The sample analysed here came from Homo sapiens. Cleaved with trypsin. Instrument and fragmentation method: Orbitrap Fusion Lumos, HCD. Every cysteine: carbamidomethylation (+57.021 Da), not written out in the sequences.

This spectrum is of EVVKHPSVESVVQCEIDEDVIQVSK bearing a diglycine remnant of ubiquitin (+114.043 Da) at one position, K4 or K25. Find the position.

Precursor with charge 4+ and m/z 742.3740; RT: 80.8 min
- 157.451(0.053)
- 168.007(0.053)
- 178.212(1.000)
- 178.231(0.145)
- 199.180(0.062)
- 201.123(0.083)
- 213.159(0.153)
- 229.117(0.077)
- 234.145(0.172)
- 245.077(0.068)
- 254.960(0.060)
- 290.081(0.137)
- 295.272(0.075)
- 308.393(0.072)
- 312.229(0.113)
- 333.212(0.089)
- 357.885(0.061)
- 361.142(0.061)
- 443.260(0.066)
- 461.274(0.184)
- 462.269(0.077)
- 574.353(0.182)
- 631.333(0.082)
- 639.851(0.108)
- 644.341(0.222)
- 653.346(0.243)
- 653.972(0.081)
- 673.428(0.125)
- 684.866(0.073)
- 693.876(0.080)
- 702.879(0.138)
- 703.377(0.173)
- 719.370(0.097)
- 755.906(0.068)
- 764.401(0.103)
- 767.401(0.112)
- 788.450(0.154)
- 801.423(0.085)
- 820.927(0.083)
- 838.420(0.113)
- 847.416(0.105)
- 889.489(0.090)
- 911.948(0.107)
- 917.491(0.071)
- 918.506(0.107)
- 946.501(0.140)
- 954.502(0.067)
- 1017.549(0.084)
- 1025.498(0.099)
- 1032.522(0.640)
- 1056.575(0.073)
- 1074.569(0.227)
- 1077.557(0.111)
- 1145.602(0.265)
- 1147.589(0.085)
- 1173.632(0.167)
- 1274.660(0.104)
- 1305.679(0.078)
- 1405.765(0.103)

The modification is assigned to K4: EVVK(+114.04)HPSVESVVQCEIDEDVIQVSK. A modification at K4 accounts for b11++ at 653.346, y9+ at 1032.522 and y10+ at 1145.602, whereas one at K25 does not.

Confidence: confident, 99%
Ions assigned:
a2+: 201.123
internal VI: 213.159
b2+: 229.117
y2+: 234.145
internal DE: 245.077
internal CE: 290.081
y3+: 333.212
y4-H2O+: 443.260
y4+: 461.274
y5+: 574.353
b11-H2O++: 644.341
b11++: 653.346
y6+: 673.428
b12-H2O++: 693.876
b12++: 702.879
b12++ M+1: 703.377
y7+: 788.450
b14-NH3++: 838.420
y8+: 917.491
b17++: 1025.498
y9+: 1032.522
y10+: 1145.602
y11+: 1274.660
b11+: 1305.679